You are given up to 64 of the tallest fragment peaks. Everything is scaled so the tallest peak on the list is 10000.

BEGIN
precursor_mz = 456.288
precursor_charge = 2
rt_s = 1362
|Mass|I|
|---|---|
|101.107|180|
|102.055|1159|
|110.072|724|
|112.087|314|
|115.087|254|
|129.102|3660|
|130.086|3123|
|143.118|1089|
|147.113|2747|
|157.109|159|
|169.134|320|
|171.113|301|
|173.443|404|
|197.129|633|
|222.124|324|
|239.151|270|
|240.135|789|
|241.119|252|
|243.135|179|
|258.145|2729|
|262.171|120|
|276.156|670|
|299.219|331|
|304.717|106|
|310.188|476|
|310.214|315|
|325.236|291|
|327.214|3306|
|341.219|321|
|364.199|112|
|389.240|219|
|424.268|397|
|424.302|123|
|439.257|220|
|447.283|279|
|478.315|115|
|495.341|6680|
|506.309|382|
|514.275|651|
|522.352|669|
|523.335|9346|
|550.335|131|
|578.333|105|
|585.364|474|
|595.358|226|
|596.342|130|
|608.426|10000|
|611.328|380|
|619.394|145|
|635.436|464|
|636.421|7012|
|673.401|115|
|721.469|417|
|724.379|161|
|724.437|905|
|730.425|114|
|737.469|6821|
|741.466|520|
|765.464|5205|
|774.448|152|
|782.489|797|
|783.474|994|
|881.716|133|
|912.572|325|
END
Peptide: AVRPVIEK [confident]
Protein match: Ubiquitin carboxyl-terminal hydrolase isozyme L5 (UCHL5, Q9Y5K5)
What each peak is:
m/z 101.11: imm K
m/z 102.06: imm E
m/z 112.09: imm R-NH3
m/z 129.10: y1-H2O
m/z 130.09: y1-NH3
m/z 143.12: a2
m/z 147.11: y1
m/z 169.13: int(PV-CO)
m/z 171.11: b2
m/z 197.13: int(PV)
m/z 243.14: int(IE)
m/z 258.15: y2-H2O
m/z 262.17: b5 2+
m/z 276.16: y2
m/z 299.22: a3
m/z 310.19: b3-NH3
m/z 310.21: int(PVI)
m/z 327.21: b3
m/z 389.24: y3
m/z 424.27: b4
m/z 439.26: int(PVIE)
m/z 447.28: parent-H2O 2+
m/z 495.34: a5
m/z 506.31: b5-NH3
m/z 523.34: b5
m/z 585.36: y5
m/z 608.43: a6
m/z 619.39: b6-NH3
m/z 636.42: b6
m/z 724.44: y6-NH3
m/z 737.47: a7
m/z 741.47: y6
m/z 765.46: b7

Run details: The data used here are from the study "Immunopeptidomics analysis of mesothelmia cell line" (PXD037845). Sample organism: Homo sapiens. A protease was not used on the sample before the peptides were measured. Data acquired on Orbitrap Fusion.